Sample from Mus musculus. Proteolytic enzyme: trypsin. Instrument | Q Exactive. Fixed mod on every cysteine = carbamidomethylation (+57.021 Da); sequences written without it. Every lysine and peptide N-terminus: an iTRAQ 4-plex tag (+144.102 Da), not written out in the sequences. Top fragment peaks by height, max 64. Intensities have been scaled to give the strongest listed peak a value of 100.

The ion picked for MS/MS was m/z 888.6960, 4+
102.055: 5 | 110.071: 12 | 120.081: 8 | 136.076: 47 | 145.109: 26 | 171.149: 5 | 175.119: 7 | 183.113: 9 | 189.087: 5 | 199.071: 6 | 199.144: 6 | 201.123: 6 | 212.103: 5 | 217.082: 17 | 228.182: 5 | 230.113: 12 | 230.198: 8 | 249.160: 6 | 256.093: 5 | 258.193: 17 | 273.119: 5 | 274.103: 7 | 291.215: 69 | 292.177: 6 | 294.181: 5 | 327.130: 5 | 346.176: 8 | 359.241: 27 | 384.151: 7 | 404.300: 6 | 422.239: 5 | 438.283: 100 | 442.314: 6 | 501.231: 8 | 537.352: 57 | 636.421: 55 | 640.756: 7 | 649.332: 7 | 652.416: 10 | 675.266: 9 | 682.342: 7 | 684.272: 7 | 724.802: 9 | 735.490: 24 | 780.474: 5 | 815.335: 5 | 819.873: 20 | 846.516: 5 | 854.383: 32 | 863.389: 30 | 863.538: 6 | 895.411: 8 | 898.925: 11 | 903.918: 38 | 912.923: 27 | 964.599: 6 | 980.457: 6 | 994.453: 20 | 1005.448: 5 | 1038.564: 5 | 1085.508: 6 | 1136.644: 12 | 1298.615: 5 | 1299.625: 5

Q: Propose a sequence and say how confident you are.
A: LTPPVQEEMGHCDSVYLSEVGDTQVVVFK
Estimated confidence: confident

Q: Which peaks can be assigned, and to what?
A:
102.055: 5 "E immonium" | 110.071: 12 "H immonium" | 120.081: 8 "F immonium" | 136.076: 47 "Y immonium" | 145.109: 26 "tag ion" | 171.149: 5 "VV-CO internal" | 175.119: 7 "unknown" | 183.113: 9 "LS-H2O internal" | 189.087: 5 "SE-CO internal" | 199.071: 6 "SE-H2O internal" | 199.144: 6 "VV internal" | 201.123: 6 "LS internal" | 212.103: 5 "TQ-H2O internal" | 217.082: 17 "SE internal" | 228.182: 5 "unknown" | 230.113: 12 "TQ internal" | 230.198: 8 "a_1" | 249.160: 6 "unknown" | 256.093: 5 "GDT-H2O internal" | 258.193: 17 "b_1" | 273.119: 5 "unknown" | 274.103: 7 "GDT internal" | 291.215: 69 "y_1" | 292.177: 6 "unknown" | 294.181: 5 "PPV internal" | 327.130: 5 "unknown" | 346.176: 8 "unknown" | 359.241: 27 "b_2" | 384.151: 7 "unknown" | 404.300: 6 "unknown" | 422.239: 5 "PPVQ internal" | 438.283: 100 "y_2" | 442.314: 6 "unknown" | 501.231: 8 "unknown" | 537.352: 57 "y_3" | 636.421: 55 "y_4" | 640.756: 7 "unknown" | 649.332: 7 "unknown" | 652.416: 10 "b_5" | 675.266: 9 "unknown" | 682.342: 7 "b_11++" | 684.272: 7 "unknown" | 724.802: 9 "unknown" | 735.490: 24 "y_5" | 780.474: 5 "b_6" | 815.335: 5 "unknown" | 819.873: 20 "b_13++" | 846.516: 5 "y_6-NH3" | 854.383: 32 "b_14-H2O++" | 863.389: 30 "b_14++" | 863.538: 6 "unknown" | 895.411: 8 "unknown" | 898.925: 11 "unknown" | 903.918: 38 "b_15-H2O++" | 912.923: 27 "b_15++" | 964.599: 6 "y_7" | 980.457: 6 "unknown" | 994.453: 20 "b_16++" | 1005.448: 5 "unknown" | 1038.564: 5 "b_8" | 1085.508: 6 "b_18-H2O++" | 1136.644: 12 "y_9" | 1298.615: 5 "unknown" | 1299.625: 5 "unknown"

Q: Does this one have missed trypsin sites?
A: No missed sites.